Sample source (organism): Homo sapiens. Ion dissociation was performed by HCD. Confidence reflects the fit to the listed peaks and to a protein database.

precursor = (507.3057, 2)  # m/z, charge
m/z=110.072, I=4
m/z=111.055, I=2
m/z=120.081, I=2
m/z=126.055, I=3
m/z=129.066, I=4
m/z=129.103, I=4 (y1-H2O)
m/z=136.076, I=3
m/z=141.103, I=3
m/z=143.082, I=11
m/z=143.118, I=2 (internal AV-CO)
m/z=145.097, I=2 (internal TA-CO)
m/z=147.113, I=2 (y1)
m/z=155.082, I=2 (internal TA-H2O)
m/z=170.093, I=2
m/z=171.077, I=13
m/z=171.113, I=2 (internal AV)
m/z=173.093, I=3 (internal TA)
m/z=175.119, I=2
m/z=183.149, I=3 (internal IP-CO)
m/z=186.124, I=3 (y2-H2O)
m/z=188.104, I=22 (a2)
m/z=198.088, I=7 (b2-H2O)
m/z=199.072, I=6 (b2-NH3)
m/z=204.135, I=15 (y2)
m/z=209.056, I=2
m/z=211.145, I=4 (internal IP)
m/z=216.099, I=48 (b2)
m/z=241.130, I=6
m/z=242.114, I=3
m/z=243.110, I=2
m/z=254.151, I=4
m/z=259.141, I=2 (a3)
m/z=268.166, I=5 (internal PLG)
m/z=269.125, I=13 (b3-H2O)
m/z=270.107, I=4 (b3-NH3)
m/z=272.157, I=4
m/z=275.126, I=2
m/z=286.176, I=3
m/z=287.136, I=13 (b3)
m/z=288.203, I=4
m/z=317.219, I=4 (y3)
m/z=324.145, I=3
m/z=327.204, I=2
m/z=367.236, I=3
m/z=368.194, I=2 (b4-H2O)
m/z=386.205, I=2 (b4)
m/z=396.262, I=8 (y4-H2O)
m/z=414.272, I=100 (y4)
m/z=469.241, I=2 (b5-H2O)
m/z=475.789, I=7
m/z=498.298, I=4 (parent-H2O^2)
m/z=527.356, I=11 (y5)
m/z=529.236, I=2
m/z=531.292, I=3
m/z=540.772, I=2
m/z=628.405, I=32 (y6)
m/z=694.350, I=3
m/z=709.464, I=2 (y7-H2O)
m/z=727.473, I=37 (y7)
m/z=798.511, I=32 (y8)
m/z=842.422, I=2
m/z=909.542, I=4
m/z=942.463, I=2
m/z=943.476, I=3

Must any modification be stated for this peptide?
No, none.

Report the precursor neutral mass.
Mass (neutral) 1012.597 Da, computed as (m/z − 1.00728) × 2.

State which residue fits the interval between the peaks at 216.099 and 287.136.
The match is alanine (A): gap 71.037, residue mass 71.037.

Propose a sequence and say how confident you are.
NTAVTIPLGK, probability 0.99